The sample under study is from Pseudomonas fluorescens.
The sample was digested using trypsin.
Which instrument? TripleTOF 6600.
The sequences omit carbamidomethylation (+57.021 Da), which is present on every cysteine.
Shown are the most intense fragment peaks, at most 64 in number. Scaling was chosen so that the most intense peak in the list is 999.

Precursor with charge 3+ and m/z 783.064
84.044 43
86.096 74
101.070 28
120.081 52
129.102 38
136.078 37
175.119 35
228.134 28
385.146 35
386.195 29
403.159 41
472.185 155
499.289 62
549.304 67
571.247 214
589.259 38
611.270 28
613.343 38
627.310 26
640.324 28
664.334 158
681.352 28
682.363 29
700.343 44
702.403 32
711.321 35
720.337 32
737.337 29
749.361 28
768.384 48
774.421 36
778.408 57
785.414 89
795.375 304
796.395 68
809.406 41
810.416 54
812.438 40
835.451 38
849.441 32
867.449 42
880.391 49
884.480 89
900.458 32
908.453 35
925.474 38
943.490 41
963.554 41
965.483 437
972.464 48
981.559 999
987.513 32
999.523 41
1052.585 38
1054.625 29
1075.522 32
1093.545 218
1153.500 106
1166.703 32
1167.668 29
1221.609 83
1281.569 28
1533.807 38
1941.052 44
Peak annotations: immonium Q-NH3 84.044 | immonium L/I 86.096 | immonium Q 101.070 | immonium F 120.081 | b5 499.289 | y4 549.304 | y5 664.334 | b7-H2O 682.363 | y6 795.375 | b9-NH3 867.449 | b9 884.480 | y7 908.453 | y8 965.483 | y9-H2O 1075.522 | y9 1093.545 | y10 1221.609
ID: VSQALNSLANQQQGLMDQFRV (probable, 90%)
Modified residues: none
Matched intensity: 36%
Bond coverage: 9 of 20
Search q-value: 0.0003
Precursor neutral mass: 2346.170 Da